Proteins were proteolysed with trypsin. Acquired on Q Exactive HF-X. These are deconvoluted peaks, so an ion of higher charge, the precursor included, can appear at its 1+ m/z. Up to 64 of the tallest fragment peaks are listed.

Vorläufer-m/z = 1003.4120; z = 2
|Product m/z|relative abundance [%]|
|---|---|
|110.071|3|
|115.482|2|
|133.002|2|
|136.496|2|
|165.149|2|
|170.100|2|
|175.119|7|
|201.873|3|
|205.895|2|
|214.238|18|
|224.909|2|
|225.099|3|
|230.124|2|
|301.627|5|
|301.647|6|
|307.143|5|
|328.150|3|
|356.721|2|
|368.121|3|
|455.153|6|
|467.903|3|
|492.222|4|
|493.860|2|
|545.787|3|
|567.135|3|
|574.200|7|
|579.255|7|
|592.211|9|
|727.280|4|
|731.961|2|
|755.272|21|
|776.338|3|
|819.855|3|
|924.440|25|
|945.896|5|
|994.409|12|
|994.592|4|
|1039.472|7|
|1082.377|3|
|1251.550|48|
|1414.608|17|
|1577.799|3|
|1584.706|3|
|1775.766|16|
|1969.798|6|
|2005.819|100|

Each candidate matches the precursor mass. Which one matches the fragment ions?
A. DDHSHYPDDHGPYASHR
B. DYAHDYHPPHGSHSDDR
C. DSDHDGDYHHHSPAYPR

Answer: A
Ion matches (b and y): 14 for A, 2 for B and 4 for C.

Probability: 99%
Fragment matches:
y(1) 175.119
y(8) 924.440
y(9) 1039.472
y(11) 1251.550
y(12) 1414.608
y(13)^2 776.338
y(14)^2 819.855
y(15) 1775.766
y(16)^2 945.896
b(3) 368.121
b(4) 455.153
b(5) 592.211
b(6) 755.272
b(9) 1082.377
b(5)-H2O 574.200
a(6) 727.280
precursor-H2O^2 994.409
precursor 2005.819
internal HS 225.099
Imm-H 110.071